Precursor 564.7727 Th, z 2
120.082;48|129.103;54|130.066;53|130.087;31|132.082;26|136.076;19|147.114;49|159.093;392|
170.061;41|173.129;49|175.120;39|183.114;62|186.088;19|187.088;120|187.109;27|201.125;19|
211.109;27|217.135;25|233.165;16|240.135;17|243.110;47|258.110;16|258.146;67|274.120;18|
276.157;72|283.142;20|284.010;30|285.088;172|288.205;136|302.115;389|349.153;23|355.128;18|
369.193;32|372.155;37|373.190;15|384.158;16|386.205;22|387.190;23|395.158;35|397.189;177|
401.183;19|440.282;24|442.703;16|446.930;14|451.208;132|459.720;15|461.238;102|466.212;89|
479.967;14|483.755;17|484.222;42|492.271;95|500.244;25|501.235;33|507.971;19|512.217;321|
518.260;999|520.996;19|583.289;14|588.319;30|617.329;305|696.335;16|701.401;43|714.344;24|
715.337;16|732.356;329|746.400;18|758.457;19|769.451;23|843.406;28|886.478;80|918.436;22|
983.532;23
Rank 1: (-17.03)-QVWDVGGQEK (confidence 99%)
Modified residues: cyclisation to pyroglutamate on the N-terminus
Monoisotopic mass: 1127.5247 Da
Error: +5.4 ppm
Matched intensity: 71%
Backbone bonds with an ion: 7 of 9
From protein: ADP-ribosylation factor-like protein 4D (ARL4D, P49703)
Position in protein: 73-82
Protein's organism: Homo sapiens
Ion assignments:
mz,ion
129.103,y1-18
130.087,y1-17
147.114,y1
159.093,imm. W
183.114,a2
186.088,int GQ
211.109,b2
243.110,int GGQ
258.110,int QE
258.146,y2-18
274.120,int WD-28
276.157,y2
302.115,int WD
369.193,a3
372.155,int GGQE
386.205,y3-18
387.190,y3-17
397.189,b3
401.183,int VWD
451.208,y8-17(2+)
459.720,y8(2+)
461.238,y4
484.222,a4
500.244,y5-18
501.235,y5-17
512.217,b4
518.260,y5
617.329,y6
714.344,y7-18
732.356,y7
918.436,y8

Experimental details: Sample from Homo sapiens. Fragment ions were generated by HCD.